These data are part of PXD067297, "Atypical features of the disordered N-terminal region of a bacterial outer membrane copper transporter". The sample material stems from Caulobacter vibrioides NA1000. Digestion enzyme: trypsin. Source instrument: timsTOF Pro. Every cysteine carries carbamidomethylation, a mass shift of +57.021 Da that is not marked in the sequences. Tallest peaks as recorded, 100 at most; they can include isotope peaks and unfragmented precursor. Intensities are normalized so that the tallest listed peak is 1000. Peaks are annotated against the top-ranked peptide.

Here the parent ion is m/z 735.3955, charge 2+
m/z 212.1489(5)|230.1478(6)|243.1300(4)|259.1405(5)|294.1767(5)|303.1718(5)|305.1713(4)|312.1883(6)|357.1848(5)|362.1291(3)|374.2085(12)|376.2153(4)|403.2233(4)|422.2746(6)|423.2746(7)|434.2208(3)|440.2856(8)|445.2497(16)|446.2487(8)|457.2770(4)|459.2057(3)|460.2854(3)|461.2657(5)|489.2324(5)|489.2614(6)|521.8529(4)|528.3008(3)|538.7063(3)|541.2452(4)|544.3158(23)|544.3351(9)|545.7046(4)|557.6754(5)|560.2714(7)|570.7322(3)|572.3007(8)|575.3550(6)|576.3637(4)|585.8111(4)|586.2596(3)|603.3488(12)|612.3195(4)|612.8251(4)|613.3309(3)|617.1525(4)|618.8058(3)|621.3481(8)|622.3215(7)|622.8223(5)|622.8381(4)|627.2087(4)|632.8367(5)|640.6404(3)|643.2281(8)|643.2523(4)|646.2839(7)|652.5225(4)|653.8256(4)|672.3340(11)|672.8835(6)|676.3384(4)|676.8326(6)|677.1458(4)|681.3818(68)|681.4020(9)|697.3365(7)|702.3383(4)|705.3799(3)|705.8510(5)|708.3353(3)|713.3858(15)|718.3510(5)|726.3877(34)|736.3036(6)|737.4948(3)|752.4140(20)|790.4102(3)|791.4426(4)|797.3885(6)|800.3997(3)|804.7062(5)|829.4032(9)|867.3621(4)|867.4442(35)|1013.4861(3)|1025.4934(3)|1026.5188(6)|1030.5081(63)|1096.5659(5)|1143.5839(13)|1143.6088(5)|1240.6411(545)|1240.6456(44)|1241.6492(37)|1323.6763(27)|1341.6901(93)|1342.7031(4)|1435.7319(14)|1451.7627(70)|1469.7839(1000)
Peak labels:
- 303.1718: y3 +GAR
- 374.2085: y4 +A
- 445.2497: y5 +A
- 544.3158: y6 +V
- 681.3818: y7 +H
- 752.4140: y8 +A
- 867.4442: y9 +D
- 434.2208: y9^2+
- 1030.5081: y10 +Y
- 1143.5839: y11 +L
- 572.3007: y11^2+
- 1240.6411: y12 +P
- 1341.6901: y13 +T
- 230.1478: b2 +KT
- 440.2856: b4 +PL
- 603.3488: b5 +Y
- 1096.5659: b10
- 357.1848: y4-NH3
- 1013.4861: y10-NH3
- 612.3195: y12-NH3^2+
- 1323.6763: y13-H2O
- 422.2746: b4-H2O
- 575.3550: a5
- 726.3877: precursor-H2O^2+
- 1469.7839: precursor
- 312.1883: internal-TPL
- 489.2324: internal-PLYD
- 560.2714: internal-PLYDA
- 446.2487: y5 isotope
- 576.3637: a5 isotope
- 612.8251: y12-NH3^2+ isotope
- 613.3309: y12-NH3^2+ 2nd isotope
- 1241.6492: y12 isotope
- 1342.7031: y13 isotope
Sequence: KTPLYDAHVAAGAR, 99%
Modifications: none
Explained intensity: 83%
Backbone bonds with an ion: 11 of 13
Protein: aminomethyltransferase (gcvT, A0A0H3CD57)
Residues: 13-26
Precursor neutral mass: 1468.776 Da
Stretches of unproven order: G12-R14